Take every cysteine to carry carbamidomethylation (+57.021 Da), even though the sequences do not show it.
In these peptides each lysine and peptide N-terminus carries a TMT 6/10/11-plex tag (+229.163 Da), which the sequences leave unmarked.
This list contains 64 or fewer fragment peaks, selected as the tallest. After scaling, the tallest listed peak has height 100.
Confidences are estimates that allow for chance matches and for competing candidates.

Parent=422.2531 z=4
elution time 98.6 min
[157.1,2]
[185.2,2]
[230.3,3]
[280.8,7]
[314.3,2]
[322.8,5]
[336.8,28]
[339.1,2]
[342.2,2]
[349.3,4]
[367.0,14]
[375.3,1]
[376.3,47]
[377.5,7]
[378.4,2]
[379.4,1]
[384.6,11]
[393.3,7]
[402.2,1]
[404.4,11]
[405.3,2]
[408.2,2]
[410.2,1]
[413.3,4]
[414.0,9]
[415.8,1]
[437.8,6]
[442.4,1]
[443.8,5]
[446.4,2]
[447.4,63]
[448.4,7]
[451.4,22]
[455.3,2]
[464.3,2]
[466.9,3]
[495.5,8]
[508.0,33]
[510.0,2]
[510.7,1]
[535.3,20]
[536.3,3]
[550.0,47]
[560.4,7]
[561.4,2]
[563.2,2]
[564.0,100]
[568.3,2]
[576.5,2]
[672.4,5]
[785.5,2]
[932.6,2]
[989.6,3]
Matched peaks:
376.3: y1 +K
447.4: y2 +A
560.4: y3 +I
280.8: y3^2
349.3: y4^2 +H
451.4: y6^2 +FG
508.0: y7^2 +I
576.5: y8^2 +H
464.3: b2 +SF
535.3: b3 +A
672.4: b4 +H
336.8: b4^2
785.5: b5 +I
393.3: b5^2
932.6: b6 +F
466.9: b6^2
989.6: b7 +G
495.5: b7^2
564.0: b8^2 +H
414.0: b9^3 +I
384.6: y8^3 or b5-H2O^2
377.5: y1 13C
448.4: y2 13C
536.3: b3 13C
561.4: y3 13C
Peptide candidates: {"SFAHIFGHIAK": "99%"}
Modifications: only the fixed ones
Chemical formula: C75[13C]8H126N18[15N]2O17
Monoisotopic mass: 1684.9819 Da
Precursor error: +0.8 ppm
Cleavages seen: 9 of 10
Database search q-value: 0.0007
From protein: Kinesin-like protein KIF3A (KIF3A, Q9Y496)
Location: 126-136
Neutral mass: 1684.983 Da
Termini: one end was not made by the enzyme

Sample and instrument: The sample material stems from Homo sapiens. Experimental condition: run type: fraction series; strain: Jurkat; material: cells; health: T-cell acute lymphoblastic leukemia cell line; time: 4 hours; tmt channels: vehicle (DMSO) x3, ALV1 1 µM, ALV2 1 µM; fraction: 18. Protein cleavage by trypsin. These are CID spectra acquired on Orbitrap Fusion Lumos. Fragment tolerance: 0.5 m/z.